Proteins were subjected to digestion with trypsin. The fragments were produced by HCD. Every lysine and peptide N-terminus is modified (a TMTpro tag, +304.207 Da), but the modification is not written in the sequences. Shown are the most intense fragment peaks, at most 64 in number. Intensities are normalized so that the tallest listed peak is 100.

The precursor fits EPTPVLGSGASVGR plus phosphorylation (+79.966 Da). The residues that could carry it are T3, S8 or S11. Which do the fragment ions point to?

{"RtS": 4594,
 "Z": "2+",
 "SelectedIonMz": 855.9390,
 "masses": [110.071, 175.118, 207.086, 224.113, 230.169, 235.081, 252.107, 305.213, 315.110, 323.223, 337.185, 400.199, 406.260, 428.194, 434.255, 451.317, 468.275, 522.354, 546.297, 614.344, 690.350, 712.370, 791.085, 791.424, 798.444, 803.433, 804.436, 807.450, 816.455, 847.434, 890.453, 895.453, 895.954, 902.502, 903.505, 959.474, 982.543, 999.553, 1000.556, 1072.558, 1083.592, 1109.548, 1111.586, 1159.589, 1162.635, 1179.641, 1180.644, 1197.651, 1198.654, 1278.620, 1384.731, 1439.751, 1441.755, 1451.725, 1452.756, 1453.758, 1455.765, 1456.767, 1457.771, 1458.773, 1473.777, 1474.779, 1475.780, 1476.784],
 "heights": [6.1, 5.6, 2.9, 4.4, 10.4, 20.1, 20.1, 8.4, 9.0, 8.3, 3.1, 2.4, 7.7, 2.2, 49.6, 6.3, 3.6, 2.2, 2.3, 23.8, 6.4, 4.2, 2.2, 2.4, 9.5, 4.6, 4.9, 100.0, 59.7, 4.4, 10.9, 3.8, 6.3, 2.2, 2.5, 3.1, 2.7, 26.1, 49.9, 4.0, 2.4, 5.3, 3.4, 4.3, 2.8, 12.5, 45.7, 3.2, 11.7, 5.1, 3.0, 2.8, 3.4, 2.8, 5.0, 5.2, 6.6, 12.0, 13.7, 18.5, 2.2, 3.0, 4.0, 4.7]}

Ion(s) y8 at 690.350, y9 at 803.433 and y11 at 999.553: match for T3, no match for S8. What is seen for y8 at 690.350, y9 at 803.433 and y11 at 999.553 fits T3 and does not fit S11. The modification lies on T3, hence EPT(ph)PVLGSGASVGR.

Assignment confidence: confident
Peak labels:
* 175.118 = y1
* 305.213 = whole tag
* 406.260 = a1
* 434.255 = b1
* 546.297 = y6
* 614.344 = b3-H3PO4
* 690.350 = y8
* 803.433 = y9
* 902.502 = y10
* 903.505 = y10 isotope
* 999.553 = y11
* 1179.641 = y13-H3PO4